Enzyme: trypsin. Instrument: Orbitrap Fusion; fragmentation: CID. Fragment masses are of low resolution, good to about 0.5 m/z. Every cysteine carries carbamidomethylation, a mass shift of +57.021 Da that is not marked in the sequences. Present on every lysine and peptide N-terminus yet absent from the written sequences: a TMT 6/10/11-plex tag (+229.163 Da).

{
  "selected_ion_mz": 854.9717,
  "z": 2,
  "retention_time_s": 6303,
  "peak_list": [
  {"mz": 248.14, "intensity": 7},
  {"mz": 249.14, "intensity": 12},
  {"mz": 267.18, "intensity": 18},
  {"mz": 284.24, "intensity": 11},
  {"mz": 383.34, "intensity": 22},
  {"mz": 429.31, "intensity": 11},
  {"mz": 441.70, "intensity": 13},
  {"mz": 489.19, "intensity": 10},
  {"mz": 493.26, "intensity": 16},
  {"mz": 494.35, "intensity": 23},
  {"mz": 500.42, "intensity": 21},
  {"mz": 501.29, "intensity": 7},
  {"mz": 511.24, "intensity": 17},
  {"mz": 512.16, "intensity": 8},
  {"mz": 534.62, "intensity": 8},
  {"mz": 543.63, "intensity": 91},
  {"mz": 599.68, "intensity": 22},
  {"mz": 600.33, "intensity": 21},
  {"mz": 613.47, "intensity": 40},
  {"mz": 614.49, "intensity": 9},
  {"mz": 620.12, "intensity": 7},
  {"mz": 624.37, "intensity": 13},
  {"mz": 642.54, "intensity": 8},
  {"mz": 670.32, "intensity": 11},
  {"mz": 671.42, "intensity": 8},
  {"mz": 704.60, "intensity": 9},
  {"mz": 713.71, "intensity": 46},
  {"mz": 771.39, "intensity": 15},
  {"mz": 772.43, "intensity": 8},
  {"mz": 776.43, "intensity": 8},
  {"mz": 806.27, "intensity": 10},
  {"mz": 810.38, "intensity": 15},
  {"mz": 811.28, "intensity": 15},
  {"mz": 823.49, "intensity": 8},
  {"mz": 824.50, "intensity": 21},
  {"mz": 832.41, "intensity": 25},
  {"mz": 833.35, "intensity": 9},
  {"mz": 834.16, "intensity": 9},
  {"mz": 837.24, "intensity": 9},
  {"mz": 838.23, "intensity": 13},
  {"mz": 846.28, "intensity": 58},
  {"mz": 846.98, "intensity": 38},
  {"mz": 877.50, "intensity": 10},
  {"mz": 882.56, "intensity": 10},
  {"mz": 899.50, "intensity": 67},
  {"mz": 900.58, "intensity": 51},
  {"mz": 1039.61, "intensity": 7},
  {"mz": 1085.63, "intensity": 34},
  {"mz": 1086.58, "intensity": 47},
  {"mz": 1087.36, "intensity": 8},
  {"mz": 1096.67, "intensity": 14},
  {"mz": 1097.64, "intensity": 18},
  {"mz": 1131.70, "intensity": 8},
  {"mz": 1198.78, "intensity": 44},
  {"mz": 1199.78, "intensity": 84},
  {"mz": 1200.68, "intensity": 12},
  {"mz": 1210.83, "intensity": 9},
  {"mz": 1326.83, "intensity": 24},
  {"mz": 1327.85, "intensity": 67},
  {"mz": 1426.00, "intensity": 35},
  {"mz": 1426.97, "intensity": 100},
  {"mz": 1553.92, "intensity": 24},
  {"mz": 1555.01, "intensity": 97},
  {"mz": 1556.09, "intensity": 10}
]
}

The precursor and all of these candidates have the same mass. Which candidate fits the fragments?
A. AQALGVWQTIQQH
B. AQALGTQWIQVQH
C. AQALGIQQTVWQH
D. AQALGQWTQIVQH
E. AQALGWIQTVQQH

Best fit: B

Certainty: very strong, 99%
Assignments:
267.18 → y2-NH3
284.24 → y2
383.34 → y3
429.31 → b2
493.26 → y4-H2O
494.35 → y4-NH3
500.42 → b3
501.29 → b3 13C
511.24 → y4
613.47 → b4
614.49 → b4 13C
624.37 → y5
642.54 → a5
771.39 → b6
772.43 → b6 13C
810.38 → y6
846.28 → precursor-H2O++
882.56 → b7-NH3
899.50 → b7
1039.61 → y8
1085.63 → b8
1096.67 → y9
1198.78 → b9
1326.83 → b10
1426.00 → b11
1553.92 → b12